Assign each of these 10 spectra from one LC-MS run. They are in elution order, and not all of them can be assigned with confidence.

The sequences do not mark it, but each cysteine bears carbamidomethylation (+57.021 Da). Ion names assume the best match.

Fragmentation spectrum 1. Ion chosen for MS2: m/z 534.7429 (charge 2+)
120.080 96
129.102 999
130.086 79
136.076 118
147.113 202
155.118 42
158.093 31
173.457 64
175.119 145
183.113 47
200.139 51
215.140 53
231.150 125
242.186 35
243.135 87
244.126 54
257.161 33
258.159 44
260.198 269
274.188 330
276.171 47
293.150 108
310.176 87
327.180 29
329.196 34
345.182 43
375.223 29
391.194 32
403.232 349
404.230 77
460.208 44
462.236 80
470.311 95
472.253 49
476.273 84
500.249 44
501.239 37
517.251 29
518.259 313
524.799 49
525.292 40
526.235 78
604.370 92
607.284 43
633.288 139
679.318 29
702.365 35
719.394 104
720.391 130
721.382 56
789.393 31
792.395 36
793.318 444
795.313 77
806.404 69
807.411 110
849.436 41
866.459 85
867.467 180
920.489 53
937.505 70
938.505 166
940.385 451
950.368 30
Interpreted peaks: 175.12 [y1+ +R], 274.19 [y2+ +V], 403.23 [y3+ +E], 518.26 [y4+ +N(+0.98)], 633.29 [y5+ +D], 793.32 [y6+ +C], 940.39 [y7+ +F], 276.17 [b2+ +KF], 158.09 [y1-NH3+], 257.16 [y2-NH3+], 500.25 [y4-H2O+], 258.16 [b2-H2O+], 526.24 [prec-NH3++], 120.08 [immonium F]
Possible sequences:
#1 KFCDN(+0.98)EVR (99%)
Elemental formula: C44H69N13O16S; Precursor mass error: +0.6 ppm; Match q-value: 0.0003; Protein: Acyl-CoA dehydrogenase, C-terminal domain protein (acdA, D5REL3); Position in protein: 18-25; Organism: Fusobacterium nucleatum

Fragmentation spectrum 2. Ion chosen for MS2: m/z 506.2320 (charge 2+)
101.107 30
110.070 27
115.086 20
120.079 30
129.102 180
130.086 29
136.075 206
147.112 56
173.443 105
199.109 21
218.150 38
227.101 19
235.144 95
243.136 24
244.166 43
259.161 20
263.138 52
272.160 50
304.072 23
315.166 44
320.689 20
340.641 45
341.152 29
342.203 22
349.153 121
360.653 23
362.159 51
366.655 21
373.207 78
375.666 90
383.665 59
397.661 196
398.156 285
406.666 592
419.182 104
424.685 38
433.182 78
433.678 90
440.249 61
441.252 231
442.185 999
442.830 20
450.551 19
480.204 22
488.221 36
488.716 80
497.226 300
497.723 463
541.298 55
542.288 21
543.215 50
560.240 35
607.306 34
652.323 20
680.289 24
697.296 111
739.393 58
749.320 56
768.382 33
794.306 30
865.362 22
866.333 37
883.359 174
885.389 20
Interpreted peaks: 147.11 [y1+ +K], 218.15 [y2+ +A], 749.32 [y6+], 263.14 [b2+ +YV], 543.22 [b4+ +LE(+37.95)], 340.64 [b5++ +H], 794.31 [b6+ +N], 397.66 [b6++], 865.36 [b7+ +A], 433.18 [b7++], 129.10 [y1-H2O+], 130.09 [y1-NH3+], 315.17 [y3-NH3+], 366.66 [y6-NH3++], 235.14 [a2+], 497.23 [prec-H2O++], 497.72 [prec-NH3++], 101.11 [immonium K], 110.07 [immonium H], 136.08 [immonium Y]
Possible sequences:
#1 YVLEHNAK, carrying a calcium ion in place of two protons (+37.947 Da) at an undetermined site (30%)

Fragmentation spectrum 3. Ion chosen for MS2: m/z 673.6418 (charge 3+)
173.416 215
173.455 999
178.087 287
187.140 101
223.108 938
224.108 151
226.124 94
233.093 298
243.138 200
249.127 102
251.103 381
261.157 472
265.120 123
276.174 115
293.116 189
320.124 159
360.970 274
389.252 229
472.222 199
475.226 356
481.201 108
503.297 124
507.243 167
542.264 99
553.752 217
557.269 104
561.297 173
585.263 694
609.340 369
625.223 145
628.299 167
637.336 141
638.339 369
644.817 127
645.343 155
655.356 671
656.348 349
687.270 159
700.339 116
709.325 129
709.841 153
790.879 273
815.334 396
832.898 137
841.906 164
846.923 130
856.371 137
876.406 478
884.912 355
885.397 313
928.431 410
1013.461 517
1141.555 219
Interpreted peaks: 261.16 [y2+ +NK], 389.25 [y3+ +K], 503.30 [y4+ +N], 876.41 [y7+ +N(+0.98)EE], 1013.46 [y8+ +H], 507.24 [y8++], 1141.56 [y9+ +K], 644.82 [y10++ +F], 790.88 [y12++ +YE], 884.91 [y14++ +ST], 928.43 [y15++ +S], 251.10 [b2+ +YS], 700.34 [y11-H2O++], 233.09 [b2-H2O+], 320.12 [b3-H2O+], 223.11 [a2+]
Possible sequences:
#1 YSSTYEFKHN(+0.98)EENKNK (85%)
#2 YSSTYEFKHNEEN(+0.98)KNK (10%)
Elemental formula: C88H127N23O32; Precursor mass error: +0.9 ppm; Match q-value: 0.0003; Protein: DNA polymerase III, beta subunit (dnaN, D5RFT5); Position in protein: 287-302; Organism: Fusobacterium nucleatum

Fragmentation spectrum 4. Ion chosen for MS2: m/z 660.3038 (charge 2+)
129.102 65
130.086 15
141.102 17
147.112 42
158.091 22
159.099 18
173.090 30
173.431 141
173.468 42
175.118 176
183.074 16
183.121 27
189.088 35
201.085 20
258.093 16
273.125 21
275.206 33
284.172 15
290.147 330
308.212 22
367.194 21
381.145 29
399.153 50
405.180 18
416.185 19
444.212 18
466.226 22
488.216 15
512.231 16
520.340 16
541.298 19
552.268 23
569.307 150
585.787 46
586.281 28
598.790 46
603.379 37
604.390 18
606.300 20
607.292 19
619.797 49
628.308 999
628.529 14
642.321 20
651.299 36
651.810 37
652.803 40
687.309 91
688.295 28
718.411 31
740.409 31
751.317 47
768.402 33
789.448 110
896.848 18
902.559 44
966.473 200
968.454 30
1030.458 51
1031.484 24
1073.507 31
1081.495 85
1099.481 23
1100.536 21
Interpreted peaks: 175.12 [y1+ +R], 290.15 [y2+ +D], 405.18 [y3+ +D], 751.32 [y6+ +AQM(+15.99)], 183.12 [b1+ +(+26.02)-R], 569.31 [b5+], 768.40 [b7+ +AQ], 1030.46 [b9+ +M(+15.99)D], 158.09 [y1-NH3+], 687.31 [y6-CH4SO+], 552.27 [b5-NH3+], 966.47 [b9-CH4SO+], 1081.50 [b10-CH4SO+], 740.41 [a7+], 628.31 [prec-CH4SO++], 651.30 [prec-H2O++]
Possible sequences:
#1 (+26.02)-RGLTDAQM(+15.99)DDR (80%)

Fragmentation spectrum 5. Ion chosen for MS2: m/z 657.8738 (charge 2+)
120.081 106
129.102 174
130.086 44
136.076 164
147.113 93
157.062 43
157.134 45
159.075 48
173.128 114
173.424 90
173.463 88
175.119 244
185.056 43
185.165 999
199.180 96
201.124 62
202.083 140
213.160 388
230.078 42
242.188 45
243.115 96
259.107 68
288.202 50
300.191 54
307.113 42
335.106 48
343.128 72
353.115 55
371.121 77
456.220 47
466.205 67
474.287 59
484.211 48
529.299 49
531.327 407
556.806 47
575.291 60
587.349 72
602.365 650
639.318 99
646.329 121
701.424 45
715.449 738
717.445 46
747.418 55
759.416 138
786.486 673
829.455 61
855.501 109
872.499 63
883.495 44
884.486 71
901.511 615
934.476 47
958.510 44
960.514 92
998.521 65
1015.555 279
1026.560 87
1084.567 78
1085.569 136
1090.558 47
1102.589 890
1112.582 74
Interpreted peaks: 175.12 [y1+ +R], 288.20 [y2+ +L], 531.33 [y5+ +GSV], 602.37 [y6+ +A], 715.45 [y7+ +L], 786.49 [y8+ +A], 901.51 [y9+ +N(+0.98)], 1015.56 [y10+ +N], 1102.59 [y11+ +S], 213.16 [b2+ +LV], 300.19 [b3+ +S], 883.50 [y9-H2O+], 884.49 [y9-NH3+], 998.52 [y10-NH3+], 1084.57 [y11-H2O+], 1085.57 [y11-NH3+], 185.17 [a2+], 202.08 [SN internal], 230.08 [NN(+0.98) internal]
Possible sequences:
#1 LVSNN(+0.98)ALAGSVLR (99%)
Elemental formula: C56H99N17O19; Precursor mass error: +2.1 ppm; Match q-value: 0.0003; Protein: N-acetylglucosamine-6-phosphate deacetylase (nagA, D5RCG4); Position in protein: 306-318; Organism: Fusobacterium nucleatum

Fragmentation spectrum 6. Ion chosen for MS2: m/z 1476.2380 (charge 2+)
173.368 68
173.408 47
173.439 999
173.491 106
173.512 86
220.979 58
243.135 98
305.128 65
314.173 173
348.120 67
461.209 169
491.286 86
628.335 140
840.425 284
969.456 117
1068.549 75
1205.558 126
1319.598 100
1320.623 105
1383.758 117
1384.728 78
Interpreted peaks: 491.29 [y5+], 840.43 [y8+ +PDH], 243.14 [b2+ +IE], 314.17 [b3+ +A], 461.21 [b4+ +M(+15.99)]
Possible sequences:
#1 IEAM(+15.99)IGNSPVDYIIVNHVEPDHSGSIK selected as M+1 (85%)
Elemental formula: C129H204N34O43S; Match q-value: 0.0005; Protein: Metallo-beta-lactamase domain protein (fprA, D5RFV7); Position in protein: 64-90; Organism: Fusobacterium nucleatum

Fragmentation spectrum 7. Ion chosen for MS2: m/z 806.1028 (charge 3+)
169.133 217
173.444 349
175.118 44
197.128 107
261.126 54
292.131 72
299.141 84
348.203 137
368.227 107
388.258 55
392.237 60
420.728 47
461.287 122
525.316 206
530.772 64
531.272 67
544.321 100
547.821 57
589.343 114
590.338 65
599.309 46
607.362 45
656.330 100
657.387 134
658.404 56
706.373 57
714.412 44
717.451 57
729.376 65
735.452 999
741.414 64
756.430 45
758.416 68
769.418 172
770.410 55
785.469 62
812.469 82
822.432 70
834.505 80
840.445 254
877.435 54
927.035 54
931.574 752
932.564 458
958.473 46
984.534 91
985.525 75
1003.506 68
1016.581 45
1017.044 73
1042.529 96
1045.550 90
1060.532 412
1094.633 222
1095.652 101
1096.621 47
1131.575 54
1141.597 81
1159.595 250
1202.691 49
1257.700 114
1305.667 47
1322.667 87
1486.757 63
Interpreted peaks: nothing assigned
Possible sequences: not identified

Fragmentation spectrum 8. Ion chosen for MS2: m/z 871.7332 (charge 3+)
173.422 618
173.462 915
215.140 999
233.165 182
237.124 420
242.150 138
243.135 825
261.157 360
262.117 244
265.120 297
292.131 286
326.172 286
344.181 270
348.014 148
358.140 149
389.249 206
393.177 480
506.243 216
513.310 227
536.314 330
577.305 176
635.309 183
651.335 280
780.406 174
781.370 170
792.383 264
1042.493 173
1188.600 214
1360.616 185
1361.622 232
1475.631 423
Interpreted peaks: 261.16 [y2+ +NK], 389.25 [y3+ +K], 536.31 [y4+ +F], 651.34 [y5+ +D], 326.17 [y5++], 1360.62 [y11+], 1475.63 [y12+ +N(+0.98)], 243.14 [b2+ +IE], 344.18 [b3+ +T], 635.31 [b5+ +YQ], 215.14 [a2+], 237.12 [TY-CO internal], 242.15 [QL internal], 262.12 [FN internal], 265.12 [TY internal], 292.13 [YQ internal], 393.18 [TYQ internal], 1361.62 [y11+ isotope]
Possible sequences:
#1 IETYQLFNEN(+0.98)GDFNFEDFKNK (80%)

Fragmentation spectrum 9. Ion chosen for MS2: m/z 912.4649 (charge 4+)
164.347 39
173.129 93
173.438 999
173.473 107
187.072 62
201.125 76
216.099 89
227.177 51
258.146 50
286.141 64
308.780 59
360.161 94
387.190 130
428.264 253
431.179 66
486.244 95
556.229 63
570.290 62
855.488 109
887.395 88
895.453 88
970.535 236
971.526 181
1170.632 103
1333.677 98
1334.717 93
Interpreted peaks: 428.26 [y4+], 970.54 [y9+], 201.13 [b2+ +SI], 258.15 [b3+ +G], 387.19 [b4+ +E], 173.13 [a2+], 286.14 [GEV internal]
Possible sequences:
#1 SIGEVPFDAPCGAALLLM(+15.99)NNNIYSIN(+0.98)GEIKPGVR (60%)

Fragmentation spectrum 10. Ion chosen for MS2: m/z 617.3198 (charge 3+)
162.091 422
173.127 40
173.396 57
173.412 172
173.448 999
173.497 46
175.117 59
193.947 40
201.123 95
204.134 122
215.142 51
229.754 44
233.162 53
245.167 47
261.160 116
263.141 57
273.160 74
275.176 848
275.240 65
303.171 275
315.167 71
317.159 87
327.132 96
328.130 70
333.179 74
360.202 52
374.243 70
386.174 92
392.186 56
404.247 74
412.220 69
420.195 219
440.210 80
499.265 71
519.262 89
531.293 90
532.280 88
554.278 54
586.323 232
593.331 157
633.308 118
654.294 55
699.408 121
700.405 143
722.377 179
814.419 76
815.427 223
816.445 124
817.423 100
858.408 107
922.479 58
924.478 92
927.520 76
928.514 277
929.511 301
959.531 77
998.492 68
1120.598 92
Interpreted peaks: 404.25 [y4+], 924.48 [y8+], 1120.60 [y10+ +PV], 273.16 [b2+ +(+26.02)-VF], 420.20 [b3+ +M(+15.99)], 519.26 [b4+ +V], 633.31 [b5+ +N], 245.17 [a2+]
Possible sequences:
#1 (+26.02)-VFM(+15.99)VNPPVELYDSAVK (40%)

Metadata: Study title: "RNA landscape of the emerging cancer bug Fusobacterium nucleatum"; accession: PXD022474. Organism(s): Fusobacterium nucleatum subsp. nucleatum ATCC 23726. The study maps the RNA landscape of Fusobacterium nucleatum and tests the regulatory sRNA FoxI by proteomics. Total protein or outer membrane fractions were analysed from bacteria carrying an empty vector, a FoxI overexpression plasmid, or a plasmid expressing the mutant FoxI-3C, with a gel region of interest analysed. Digestion enzyme: trypsin. For these measurements the instrument was Orbitrap Fusion and fragmentation was done by HCD.